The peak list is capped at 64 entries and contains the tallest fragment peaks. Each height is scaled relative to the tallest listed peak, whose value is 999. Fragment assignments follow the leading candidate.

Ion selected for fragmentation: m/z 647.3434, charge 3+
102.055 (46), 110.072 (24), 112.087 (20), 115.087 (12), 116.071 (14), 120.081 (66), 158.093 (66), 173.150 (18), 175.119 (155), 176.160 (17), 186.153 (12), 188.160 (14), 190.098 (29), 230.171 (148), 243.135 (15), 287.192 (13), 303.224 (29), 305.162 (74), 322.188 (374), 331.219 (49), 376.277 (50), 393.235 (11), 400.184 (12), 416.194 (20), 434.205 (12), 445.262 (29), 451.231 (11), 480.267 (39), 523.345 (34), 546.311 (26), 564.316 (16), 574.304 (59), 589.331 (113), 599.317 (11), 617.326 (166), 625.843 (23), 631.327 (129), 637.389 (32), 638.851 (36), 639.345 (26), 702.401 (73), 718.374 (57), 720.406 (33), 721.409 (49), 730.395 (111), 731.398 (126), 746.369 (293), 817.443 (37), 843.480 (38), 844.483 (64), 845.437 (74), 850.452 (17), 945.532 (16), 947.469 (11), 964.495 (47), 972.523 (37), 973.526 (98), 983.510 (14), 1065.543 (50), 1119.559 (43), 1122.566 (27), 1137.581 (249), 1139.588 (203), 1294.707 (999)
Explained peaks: y1 +K[TMT6plex] (376.277) | y2 +F (523.345) | y3 +N (637.389) | b1 +[TMT6plex]-Y (393.235) | b2 +S (480.267) | b3 +H (617.326) | b4 +E (746.369) | b5 +V (845.437) | y6-18 (964.495) | b3-18 (599.317) | a3 (589.331) | a4 (718.374) | a5 (817.443) | imm(E) (102.055) | imm(H) (110.072) | imm(F) (120.081) | cleaved tag (230.171)
Plausible peptides:
* [TMT6plex]-YSHEVLSEENFK[TMT6plex] [almost certain, 99%]
PTMs: a TMT 6/10/11-plex tag on the N-terminus and a TMT 6/10/11-plex tag on K12 | Calculated mass: 1939.0093 Da | Precursor error: -0.5 ppm | Share of listed intensity explained: 26% | Protein: Zinc finger CCCH-type antiviral protein 1 (ZC3HAV1, Q7Z2W4) | Protein positions: 108-119 | Protein's organism: Homo sapiens | Measured neutral mass: 1939.008 Da | Residues the ladder does not order: L6-E9

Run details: The sample material stems from Homo sapiens. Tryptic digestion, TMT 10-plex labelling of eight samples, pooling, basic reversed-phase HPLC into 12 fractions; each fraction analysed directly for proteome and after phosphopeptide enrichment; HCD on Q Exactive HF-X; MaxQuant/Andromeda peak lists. Sample details: strain: iPSC line with NKX2-1 GFP and SFTPC tdTomato reporters; material: iPSC-derived alveolar epithelial type 2 cells; genotype: doxycycline-inducible KRAS G12D in AAVS1; extract: whole proteome; tmt mix: doxycycline vs vehicle. Protein digestion was performed with trypsin. What were the spectra measured on? Q Exactive HF-X. Fragment m/z values are singly charged equivalents where a charge could be assigned, and as recorded otherwise.